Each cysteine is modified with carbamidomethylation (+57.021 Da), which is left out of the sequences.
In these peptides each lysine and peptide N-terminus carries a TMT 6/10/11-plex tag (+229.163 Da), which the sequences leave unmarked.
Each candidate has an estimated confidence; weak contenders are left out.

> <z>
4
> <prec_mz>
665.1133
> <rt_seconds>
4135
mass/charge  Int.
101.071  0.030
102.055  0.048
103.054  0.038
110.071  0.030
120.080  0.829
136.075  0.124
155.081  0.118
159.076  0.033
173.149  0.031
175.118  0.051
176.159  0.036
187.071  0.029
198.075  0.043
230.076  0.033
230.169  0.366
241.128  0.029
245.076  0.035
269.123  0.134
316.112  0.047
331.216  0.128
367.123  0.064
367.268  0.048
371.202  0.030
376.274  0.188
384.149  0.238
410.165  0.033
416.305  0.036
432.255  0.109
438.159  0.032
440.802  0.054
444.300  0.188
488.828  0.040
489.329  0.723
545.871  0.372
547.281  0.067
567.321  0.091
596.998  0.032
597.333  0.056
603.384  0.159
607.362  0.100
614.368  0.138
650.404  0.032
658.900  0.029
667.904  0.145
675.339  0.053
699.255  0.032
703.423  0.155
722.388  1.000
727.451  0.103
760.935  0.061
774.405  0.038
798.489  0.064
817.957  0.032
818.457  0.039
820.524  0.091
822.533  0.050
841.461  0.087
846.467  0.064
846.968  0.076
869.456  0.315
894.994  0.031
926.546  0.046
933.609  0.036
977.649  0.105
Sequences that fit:
1. TLYDFPGNDAEDLPFKK: confident
Mods: only the fixed ones; Cleavages seen: 16 of 16; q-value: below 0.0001; Protein: Crk-like protein (Crkl, P47941); Position in protein: 130-146; Measured neutral mass: 2656.424 Da
Fragment assignments: 102.055 immonium E, 120.080 immonium F, 136.075 immonium Y, 155.081 int. PG, 159.076 int. DA-CO, 187.071 int. DA, 230.076 int. ND, 230.169 tag ion, 245.076 int. ED, 269.123 int. PGN, 316.112 int. DAE, 331.216 b1, 367.268 y2++, 376.274 y1, 384.149 int. PGND, 416.305 a2, 440.802 y3++, 444.300 b2, 489.329 y4++, 545.871 y5++, 596.998 y12+++, 597.333 y12+++ 13C, 603.384 y6++, 607.362 b3, 658.900 y7-H2O++, 667.904 y7++, 703.423 y8++, 722.388 b4, 760.935 y9++, 817.957 y10++, 818.457 y10++ 13C, 841.461 a5, 846.467 y11++, 846.968 y11++ 13C, 869.456 b5, 894.994 y12++, 977.649 y4

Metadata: Material from Mus musculus was analysed. Sample details: material: CD4+ T cell blasts; extract: streptavidin affinity purification; mixed: p110δ-AviTag vs control pull-down, unstimulated vs TCR-stimulated. Proteins were proteolysed with trypsin. The instrument was Q Exactive Plus, and the fragmentation method was HCD.